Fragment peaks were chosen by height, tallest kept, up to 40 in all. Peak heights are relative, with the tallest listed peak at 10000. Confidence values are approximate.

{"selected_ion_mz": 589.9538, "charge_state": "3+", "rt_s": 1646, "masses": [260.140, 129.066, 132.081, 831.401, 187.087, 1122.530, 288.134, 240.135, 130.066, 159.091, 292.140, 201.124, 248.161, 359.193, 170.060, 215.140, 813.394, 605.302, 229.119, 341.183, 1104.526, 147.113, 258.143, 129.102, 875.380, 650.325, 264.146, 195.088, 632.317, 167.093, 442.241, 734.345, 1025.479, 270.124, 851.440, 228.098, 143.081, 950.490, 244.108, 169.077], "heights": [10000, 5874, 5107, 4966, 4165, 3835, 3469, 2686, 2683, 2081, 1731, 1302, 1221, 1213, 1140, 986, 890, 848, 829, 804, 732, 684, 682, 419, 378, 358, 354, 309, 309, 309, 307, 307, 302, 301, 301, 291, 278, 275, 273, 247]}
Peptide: TWGSLTPGHPEYGHTK (almost certain)
PTMs: none | Formula: C80H114N22O24 | Precursor mass error: +1.1 ppm | Explained intensity: 63% | Cleavages seen: 9 of 15 | Observed mass: 1766.840 Da | Stretches of unproven order: T1-W2, G3-T6, G8-H9, G13-H14
Peak assignments: 260.140 = a2+; 831.401 = y7+; 1122.530 = y10+; 288.134 = b2+; 240.135 = internal-GSL-H2O; 159.091 = immonium W; 292.140 = internal-PGH; 201.124 = internal-SL; 248.161 = y2+; 359.193 = internal-GSLT; 215.140 = internal-LT; 813.394 = y7-H2O+; 605.302 = y5+; 1104.526 = y10-H2O+; 147.113 = y1+; 258.143 = internal-GSL; 129.102 = y1-H2O+; 195.088 = internal-GH; 167.093 = internal-GH-CO; 442.241 = y4+; 734.345 = y6+; 1025.479 = y9+; 270.124 = b2-H2O+; 244.108 = internal-WG

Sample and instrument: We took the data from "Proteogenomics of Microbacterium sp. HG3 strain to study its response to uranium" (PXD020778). Sample species: Microbacterium sp. Conditions of this sample: strain: HG3. The digesting enzyme was trypsin. Spectra from Q Exactive HF.